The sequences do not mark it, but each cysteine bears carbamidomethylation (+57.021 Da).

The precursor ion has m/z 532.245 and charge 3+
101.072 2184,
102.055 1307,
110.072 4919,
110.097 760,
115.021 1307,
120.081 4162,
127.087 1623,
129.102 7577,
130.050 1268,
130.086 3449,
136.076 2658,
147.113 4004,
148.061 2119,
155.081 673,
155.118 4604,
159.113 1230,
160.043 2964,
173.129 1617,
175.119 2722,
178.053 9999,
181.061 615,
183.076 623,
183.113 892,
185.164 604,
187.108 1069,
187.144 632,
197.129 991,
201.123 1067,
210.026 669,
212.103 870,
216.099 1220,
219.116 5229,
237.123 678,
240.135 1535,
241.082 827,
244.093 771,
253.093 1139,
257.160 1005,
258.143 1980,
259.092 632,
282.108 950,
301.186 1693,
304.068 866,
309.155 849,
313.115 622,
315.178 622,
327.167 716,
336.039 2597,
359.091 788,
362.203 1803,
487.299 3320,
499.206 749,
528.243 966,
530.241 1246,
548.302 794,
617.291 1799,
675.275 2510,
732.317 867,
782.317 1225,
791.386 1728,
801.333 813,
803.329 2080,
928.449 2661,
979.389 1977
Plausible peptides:
1. M(ox)VGDFTHDQSVSQK [0.90]
Molecular formula: C66H103N19O25S
Monoisotopic mass: 1593.7093 Da
Matched intensity: 37%
Bond coverage: 5 of 13
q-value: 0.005
From protein: MKIAA0225 protein (Nup205, Q6ZQG1)
Protein's organism: Mus musculus
Measured neutral mass: 1593.713 Da
Order not fixed by the main ion series: M1-T6, D8-Q9, S10-V11, S12-Q13
Peak assignments: {"y1-18": 129.102, "a2": 219.116, "Imm-H": 110.072, "Imm-F": 120.081, "y1": 147.113, "y1-17": 130.086, "y8": 928.449, "Imm-Q": 101.072, "y2-17": 258.143, "y3": 362.203, "y7": 791.386, "b3-64": 240.135, "y2-18": 257.160, "b2-64": 183.113, "y5": 548.302}

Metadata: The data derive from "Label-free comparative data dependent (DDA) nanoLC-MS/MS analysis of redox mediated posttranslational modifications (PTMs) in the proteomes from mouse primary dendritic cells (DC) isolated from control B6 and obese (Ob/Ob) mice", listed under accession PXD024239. Species of origin: Mus musculus. Protease used: trypsin. MS instrument: Q Exactive HF.